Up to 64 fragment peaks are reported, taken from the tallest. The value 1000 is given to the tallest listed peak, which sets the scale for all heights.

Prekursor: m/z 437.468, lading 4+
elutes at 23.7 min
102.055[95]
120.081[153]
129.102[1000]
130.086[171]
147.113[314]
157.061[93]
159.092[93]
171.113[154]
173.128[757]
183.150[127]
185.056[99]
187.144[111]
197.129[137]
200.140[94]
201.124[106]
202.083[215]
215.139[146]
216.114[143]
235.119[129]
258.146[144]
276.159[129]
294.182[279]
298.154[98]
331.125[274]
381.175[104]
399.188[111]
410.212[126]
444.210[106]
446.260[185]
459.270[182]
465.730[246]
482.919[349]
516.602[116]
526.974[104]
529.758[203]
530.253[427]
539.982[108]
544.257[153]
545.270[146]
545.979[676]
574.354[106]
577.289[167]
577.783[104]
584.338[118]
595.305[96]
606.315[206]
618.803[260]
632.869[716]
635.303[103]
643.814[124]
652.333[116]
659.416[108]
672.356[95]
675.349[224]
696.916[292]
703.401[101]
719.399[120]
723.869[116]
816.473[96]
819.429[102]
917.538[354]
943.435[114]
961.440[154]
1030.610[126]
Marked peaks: 102.055 [Imm-E]; 120.081 [Imm-F]; 129.102 [y1-18]; 130.086 [y1-17]; 147.113 [y1]; 185.056 [b2-17]; 202.083 [b2]; 258.146 [y2-18]; 276.159 [y2]; 331.125 [b3]; 410.212 [y6^2]; 444.210 [b4]; 465.730 [y7-18^2]; 529.758 [y8-18^2]; 530.253 [y8-17^2]; 544.257 [y4]; 595.305 [y9^2]; 643.814 [y10-17^2]; 652.333 [y10^2]; 672.356 [y5]; 819.429 [y6]
Proposed sequence: SNEINLQEFKMHEK
Confidence: 99%
Cleavages seen: 9 of 13; Source protein: Small ribosomal subunit protein uS15 (rpsO, B2UNB0); Organism: Akkermansia muciniphila; Neutral mass: 1745.843 Da; Residues whose order the peaks leave open: S1-N2, L6-E8, M11-H12
Apparently also in the isolation window: LGWKPHITLEKGLEK [z=4] - 171.113 [b2]; 446.260 [y4]; 574.354 [y5]; 703.401 [y6]; 719.399 [b6]; 917.538 [y8]; 1030.610 [y9]

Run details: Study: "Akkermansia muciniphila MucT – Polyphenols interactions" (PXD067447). The specimen is from Akkermansia muciniphila ATCC BAA-835. The sample: strain: MucT (ATCC BAA-835); material: cells; medium: basal medium; treatment: vehicle control; time: 21 h. The proteins had been digested by trypsin. Run on Orbitrap Exploris 480, fragmented with HCD.